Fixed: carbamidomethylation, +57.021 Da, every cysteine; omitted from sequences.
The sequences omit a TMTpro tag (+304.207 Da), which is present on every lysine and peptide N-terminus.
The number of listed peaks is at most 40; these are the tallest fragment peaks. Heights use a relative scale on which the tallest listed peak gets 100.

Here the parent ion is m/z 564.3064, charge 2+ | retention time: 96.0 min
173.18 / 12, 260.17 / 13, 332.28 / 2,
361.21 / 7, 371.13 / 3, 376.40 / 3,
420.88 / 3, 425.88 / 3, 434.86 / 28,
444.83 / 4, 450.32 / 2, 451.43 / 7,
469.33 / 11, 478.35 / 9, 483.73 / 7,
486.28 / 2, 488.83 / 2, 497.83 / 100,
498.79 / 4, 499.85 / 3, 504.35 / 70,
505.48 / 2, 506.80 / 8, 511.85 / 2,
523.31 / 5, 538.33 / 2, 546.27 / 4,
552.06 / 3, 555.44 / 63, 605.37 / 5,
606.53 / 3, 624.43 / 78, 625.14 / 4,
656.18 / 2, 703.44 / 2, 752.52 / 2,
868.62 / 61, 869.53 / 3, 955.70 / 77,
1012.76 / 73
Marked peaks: 173.18 = y2 +GP; 260.17 = y3 +S; 504.35 = y5 +PF; 605.37 = y6 +T; 752.52 = y7 +F; 376.40 = b1 +A; 523.31 = b2 +F; 624.43 = b3 +T; 868.62 = b5 +PF; 955.70 = b6 +S; 1012.76 = b7 +G; 486.28 = y5-H2O; 703.44 = b4-H2O; 555.44 = precursor-H2O^2; 869.53 = b5 M+1
What it could be:
#1 AFTPFSGP - 0.99
Modifications: only the fixed ones | Chemical formula: C48[13C]7H79N9[15N]2O14 | Intensity explained: 68% | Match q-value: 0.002 | From protein: Xaa-Pro dipeptidase (PEPD, P12955) | Protein positions: 485-492 | Protein's organism: Homo sapiens | Precursor neutral mass: 1126.598 Da | Specificity: one end was not made by the enzyme | Order not fixed by the main ion series: P4-F5

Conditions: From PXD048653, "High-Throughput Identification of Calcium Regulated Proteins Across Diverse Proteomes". Sample origin: Homo sapiens. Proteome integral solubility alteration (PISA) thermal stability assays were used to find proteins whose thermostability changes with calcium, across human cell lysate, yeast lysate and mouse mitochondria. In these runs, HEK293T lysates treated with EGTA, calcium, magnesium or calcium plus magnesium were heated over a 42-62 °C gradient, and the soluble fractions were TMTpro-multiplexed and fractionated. Experimental condition: strain: HEK293T; material: cell lysate, soluble fraction after heating; treatment: thermal gradient 42-62 °C (PISA). Proteins were digested with trypsin. Precursors were fragmented using CID; instrument: Orbitrap Eclipse. Fragment m/z values are accurate only to about 0.5.